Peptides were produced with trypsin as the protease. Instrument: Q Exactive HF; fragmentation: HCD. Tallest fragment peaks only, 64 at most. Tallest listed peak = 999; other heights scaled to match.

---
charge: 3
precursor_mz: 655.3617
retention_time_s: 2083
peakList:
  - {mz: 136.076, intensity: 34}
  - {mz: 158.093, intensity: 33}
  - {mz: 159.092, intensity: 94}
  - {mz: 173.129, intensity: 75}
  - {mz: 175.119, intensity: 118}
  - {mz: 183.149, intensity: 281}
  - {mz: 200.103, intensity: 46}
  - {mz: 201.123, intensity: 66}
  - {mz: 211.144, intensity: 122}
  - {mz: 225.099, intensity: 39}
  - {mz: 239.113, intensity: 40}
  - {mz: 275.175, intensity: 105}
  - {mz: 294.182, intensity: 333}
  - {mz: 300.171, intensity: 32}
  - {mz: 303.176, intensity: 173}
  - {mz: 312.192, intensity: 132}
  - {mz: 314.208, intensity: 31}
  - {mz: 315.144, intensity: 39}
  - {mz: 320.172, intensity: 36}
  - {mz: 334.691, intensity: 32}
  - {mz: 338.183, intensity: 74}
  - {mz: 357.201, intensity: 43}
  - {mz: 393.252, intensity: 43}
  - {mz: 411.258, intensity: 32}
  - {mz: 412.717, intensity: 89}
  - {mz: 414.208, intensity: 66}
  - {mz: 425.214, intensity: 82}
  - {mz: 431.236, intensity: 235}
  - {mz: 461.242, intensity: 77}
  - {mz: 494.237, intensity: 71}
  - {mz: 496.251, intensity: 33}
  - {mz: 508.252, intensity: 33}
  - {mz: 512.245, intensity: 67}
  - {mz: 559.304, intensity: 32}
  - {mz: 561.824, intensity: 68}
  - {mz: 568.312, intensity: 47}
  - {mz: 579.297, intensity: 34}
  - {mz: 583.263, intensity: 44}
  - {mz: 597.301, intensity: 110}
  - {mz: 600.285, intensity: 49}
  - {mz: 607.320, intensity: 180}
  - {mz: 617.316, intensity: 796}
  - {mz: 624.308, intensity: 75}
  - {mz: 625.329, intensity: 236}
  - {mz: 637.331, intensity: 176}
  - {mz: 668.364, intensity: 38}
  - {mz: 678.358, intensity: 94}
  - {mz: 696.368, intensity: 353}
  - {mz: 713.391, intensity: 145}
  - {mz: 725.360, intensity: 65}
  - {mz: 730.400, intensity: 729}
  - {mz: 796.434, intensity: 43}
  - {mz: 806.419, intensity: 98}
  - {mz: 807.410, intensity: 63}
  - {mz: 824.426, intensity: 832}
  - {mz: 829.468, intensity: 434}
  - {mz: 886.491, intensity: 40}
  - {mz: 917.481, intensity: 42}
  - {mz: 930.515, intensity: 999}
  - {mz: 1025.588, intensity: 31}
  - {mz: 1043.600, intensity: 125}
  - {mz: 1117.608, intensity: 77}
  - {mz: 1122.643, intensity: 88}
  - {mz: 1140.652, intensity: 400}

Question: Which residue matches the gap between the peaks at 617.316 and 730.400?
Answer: Gap: 113.084 | Match: leucine or isoleucine (L/I) | Residue mass: 113.084

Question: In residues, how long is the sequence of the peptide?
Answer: 18 residues long.

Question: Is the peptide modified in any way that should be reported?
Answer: Negative.

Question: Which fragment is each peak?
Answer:
y1 175.12
y3 303.18
y4 431.24
y5 617.32
y6 730.40
y7 829.47
y8 930.52
y9 1043.60
y10 1140.65
b2 201.12
b3 338.18
b4 425.21
b5 512.25
b6 625.33
b7 696.37
b8 824.43
b8^2 412.72
b9^2 461.24
b11^2 568.31
y1-17 158.09
y4-17 414.21
y5-17 600.29
y9-18 1025.59
y10-18 1122.64
y10-18^2 561.82
b3-18 320.17
b5-18 494.24
b6-18 607.32
b7-18 678.36
b8-18 806.42
b11-18 1117.61
b11-18^2 559.30
a2 173.13
a8 796.43
int PL-28 183.15
int AQ 200.10
int PL 211.14
int HS 225.10
int TH 239.11
int PLT-18 294.18
int LW 300.17
int PLT 312.19
int LTV 314.21
int WQ 315.14
int PLTV 411.26
imm W 159.09

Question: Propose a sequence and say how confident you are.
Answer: VTHSSLAQPLTVLWQGAR (prob. 99%)

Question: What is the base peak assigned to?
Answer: m/z 930.515, ion y8, the last 8 residues (TVLWQGAR), charge 1+.

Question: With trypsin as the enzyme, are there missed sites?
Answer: There are none.

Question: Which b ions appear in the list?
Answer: b2, b3, b4, b5, b6, b7, b8, b9 and b11.